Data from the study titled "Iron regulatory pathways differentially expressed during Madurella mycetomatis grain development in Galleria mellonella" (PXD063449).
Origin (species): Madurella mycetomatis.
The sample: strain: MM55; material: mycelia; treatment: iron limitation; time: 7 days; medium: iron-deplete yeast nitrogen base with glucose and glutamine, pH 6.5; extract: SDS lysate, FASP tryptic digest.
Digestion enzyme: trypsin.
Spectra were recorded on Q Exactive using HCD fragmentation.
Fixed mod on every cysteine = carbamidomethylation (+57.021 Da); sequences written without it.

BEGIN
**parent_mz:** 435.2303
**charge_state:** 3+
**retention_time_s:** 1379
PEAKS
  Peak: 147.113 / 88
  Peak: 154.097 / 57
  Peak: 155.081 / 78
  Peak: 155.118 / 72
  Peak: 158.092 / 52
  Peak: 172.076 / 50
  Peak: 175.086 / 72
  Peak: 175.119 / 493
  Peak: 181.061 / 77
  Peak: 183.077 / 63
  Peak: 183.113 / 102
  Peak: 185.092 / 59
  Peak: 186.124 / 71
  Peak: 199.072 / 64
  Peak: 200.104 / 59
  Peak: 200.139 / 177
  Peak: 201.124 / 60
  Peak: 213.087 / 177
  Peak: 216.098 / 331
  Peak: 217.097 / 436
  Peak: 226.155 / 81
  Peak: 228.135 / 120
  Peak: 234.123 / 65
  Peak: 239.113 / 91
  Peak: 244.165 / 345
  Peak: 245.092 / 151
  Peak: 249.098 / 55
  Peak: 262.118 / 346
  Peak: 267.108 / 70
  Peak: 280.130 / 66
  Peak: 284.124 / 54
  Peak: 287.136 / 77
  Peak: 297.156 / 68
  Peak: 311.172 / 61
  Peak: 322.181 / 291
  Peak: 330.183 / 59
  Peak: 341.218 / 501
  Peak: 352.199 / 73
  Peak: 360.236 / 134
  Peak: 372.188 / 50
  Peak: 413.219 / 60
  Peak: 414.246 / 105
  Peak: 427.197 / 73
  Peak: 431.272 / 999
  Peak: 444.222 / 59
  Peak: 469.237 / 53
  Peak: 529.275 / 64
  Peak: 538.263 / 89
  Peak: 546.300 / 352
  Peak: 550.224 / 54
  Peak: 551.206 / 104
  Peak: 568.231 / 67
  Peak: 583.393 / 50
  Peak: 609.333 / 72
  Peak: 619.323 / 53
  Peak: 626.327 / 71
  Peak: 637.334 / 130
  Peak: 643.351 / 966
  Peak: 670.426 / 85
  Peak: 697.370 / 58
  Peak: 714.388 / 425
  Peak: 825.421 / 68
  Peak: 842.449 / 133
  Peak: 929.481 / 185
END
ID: FNLSQAPDAGKR, firm
Calculated mass: 1302.6680 Da; Matched intensity: 66%; Protein: Importin subunit beta-3 (MMYC01_207965, A0A175VUR9); Location: 146-157; Observed mass: 1302.669 Da
Ions assigned: 175.119 y1 +R, 360.236 y3 +GK, 431.272 y4 +A, 546.300 y5 +D, 643.351 y6 +P, 322.181 y6 2+, 714.388 y7 +A, 842.449 y8 +Q, 929.481 y9 +S, 262.118 b2 +FN, 158.092 y1-NH3, 414.246 y4-NH3, 529.275 y5-NH3, 626.327 y6-NH3, 825.421 y8-NH3, 413.219 y8-NH3 2+, 245.092 b2-NH3, 444.222 b4-H2O, 234.123 a2, 183.113 LS-H2O internal, 185.092 PD-CO internal, 186.124 GK internal, 200.104 QA internal, 200.139 NL-CO internal, 201.124 LS internal, 213.087 PD internal, 216.098 SQ internal, 228.135 NL internal, 284.124 APD internal, 287.136 SQA internal, 297.156 QAP internal, 372.188 DAGK internal